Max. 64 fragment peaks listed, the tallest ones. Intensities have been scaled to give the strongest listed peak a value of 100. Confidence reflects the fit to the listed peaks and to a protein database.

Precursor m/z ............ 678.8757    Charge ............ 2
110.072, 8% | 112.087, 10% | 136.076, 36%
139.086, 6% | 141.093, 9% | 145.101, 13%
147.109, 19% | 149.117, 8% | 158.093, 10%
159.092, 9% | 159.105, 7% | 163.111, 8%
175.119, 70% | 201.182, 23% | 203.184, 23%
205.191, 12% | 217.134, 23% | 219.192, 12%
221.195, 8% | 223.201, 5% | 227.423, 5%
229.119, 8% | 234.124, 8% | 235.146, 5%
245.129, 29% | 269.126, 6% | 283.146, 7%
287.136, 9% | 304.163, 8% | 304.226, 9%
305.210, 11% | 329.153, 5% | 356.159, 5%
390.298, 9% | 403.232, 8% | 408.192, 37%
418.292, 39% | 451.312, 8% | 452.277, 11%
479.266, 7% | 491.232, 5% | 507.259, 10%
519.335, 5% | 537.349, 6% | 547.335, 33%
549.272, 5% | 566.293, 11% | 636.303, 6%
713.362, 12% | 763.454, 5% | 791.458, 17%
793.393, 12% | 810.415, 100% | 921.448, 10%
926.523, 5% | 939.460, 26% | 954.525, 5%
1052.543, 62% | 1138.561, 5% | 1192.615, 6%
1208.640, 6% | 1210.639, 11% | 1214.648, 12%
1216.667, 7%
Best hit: [+304.2054]-LEPFYVER
Reliability: secure
Chemical formula: C57[13C]7H97N14[15N]O17 | Calculated mass: 1355.7392 Da | Precursor mass error: -1.7 ppm | Matched intensity: 58% | Cleavages seen: 7 of 7 | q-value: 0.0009 | Neutral mass: 1355.737 Da
Marked peaks: 112.087: immonium R-NH3; 136.076: immonium Y; 158.093: y1-NH3; 175.119: y1; 217.134: int. PF-CO; 229.119: int. VE; 245.129: int. PF; 287.136: y2-NH3; 304.163: y2; 390.298: a1; 403.232: y3; 408.192: int. PFY; 418.292: b1; 507.259: int. PFYV; 547.335: b2; 549.272: y4-NH3; 566.293: y4; 636.303: int. PFYVE; 713.362: y5; 791.458: b4; 793.393: y6-NH3; 810.415: y6; 921.448: y7-H2O; 939.460: y7; 954.525: b5

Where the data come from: Sample source (organism): Capra hircus. Sample details: strain: Anhui white goat; material: ovary; itraq mix: prepubertal and pubertal ovaries. The digest was prepared with trypsin. The experiment used Q Exactive HF as its mass spectrometer.